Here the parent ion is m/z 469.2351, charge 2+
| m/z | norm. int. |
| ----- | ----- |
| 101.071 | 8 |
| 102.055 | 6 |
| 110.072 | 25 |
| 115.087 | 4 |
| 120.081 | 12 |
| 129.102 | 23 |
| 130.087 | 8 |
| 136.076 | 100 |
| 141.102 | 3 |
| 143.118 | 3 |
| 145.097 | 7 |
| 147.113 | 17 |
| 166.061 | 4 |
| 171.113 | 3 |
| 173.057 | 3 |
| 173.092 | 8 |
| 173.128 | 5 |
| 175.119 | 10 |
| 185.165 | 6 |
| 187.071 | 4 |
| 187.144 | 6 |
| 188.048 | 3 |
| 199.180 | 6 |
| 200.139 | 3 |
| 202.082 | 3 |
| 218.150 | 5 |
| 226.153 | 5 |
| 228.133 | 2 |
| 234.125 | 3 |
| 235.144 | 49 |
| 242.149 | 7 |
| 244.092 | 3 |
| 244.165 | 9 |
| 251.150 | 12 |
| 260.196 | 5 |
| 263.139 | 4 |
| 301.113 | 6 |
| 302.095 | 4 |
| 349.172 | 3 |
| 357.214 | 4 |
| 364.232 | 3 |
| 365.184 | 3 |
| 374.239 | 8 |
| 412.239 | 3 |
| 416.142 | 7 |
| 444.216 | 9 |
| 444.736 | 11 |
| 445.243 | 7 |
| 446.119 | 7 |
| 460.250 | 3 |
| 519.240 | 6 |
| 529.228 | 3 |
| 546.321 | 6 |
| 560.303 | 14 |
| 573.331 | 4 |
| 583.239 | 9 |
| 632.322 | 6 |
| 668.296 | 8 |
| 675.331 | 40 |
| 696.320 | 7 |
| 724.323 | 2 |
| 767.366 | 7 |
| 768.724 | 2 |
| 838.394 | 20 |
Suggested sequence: VYT[+79.9663]HPIK [favoured, 65%]; VY[+79.9663]THPIK [outside chance, 35%]
The fragments leave the site open.
Neutral mass: 936.456 Da
Fragment annotation for the first candidate: 110.07 = Imm-H, 129.10 = y1-H2O, 130.09 = y1-NH3, 136.08 = Imm-Y, 147.11 = y1, 235.14 = a2, 260.20 = y2, 263.14 = b2, 675.33 = y5, 838.39 = y6

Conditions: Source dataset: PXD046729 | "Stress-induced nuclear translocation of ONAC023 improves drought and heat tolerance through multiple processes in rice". This sample is of Oryza sativa origin. The sample: strain: Zhonghua 11 (japonica); material: seedlings; extract: anti-FLAG immunoprecipitation, in-gel trypsin digest. The mass spectrometer was LTQ Orbitrap Velos.